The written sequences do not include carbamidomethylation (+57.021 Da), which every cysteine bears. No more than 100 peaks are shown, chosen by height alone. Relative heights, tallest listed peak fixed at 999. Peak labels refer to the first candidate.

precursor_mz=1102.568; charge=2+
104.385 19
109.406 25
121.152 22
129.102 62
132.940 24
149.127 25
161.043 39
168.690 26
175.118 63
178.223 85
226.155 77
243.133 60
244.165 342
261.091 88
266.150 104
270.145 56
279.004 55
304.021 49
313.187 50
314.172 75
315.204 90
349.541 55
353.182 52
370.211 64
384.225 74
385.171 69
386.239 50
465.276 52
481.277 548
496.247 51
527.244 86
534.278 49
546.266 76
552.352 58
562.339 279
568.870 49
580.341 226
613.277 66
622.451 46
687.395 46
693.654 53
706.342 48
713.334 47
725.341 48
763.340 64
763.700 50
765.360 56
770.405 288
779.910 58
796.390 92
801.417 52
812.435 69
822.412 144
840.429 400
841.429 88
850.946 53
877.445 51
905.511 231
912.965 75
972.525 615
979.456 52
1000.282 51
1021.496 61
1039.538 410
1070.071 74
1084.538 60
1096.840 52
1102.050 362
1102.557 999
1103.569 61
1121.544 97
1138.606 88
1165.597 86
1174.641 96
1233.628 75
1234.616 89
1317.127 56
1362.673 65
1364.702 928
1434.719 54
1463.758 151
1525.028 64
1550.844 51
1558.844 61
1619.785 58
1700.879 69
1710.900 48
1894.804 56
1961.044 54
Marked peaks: 244.165: y2 +PK, 315.204: y3 +A, 386.239: y4 +A, 770.405: y8, 1039.538: y11 +PTA, 1138.606: y12 +V, 1364.702: y14 +PE, 1463.758: y15 +V, 972.525: y20++, 261.091: b2 +ME, 840.429: b8, 1165.597: b11 +PEV, 1434.719: b14 +PTA, 129.102: y1-H2O, 226.155: y2-H2O, 822.412: b8-H2O, 812.435: a8, 266.150: internal-PPA, 270.145: internal-PTA, 353.182: internal-PPAS, 384.225: internal-PASK, 385.171: internal-PATD, 481.277: internal-PPASK, 527.244: internal-PATDAA, 580.341: internal-PPASKV, 841.429: b8 M+1
Rank 1: MEPPASKVPEVPTAPATDAAPK
How sure: good
Modified residues: none; Elemental formula: C97H158N24O32S; Monoisotopic mass: 2203.1195 Da; Cleavages seen: 9 of 21; Residues the ladder does not order: M1-E2, P3-K7, P9-E10, P12-A14, P15-D18, P21-K22

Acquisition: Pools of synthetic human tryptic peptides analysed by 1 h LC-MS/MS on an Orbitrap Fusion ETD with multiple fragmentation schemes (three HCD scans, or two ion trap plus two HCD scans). The sample: run type: standard. Ions fragmented via HCD. Sample: chemically synthesised peptides.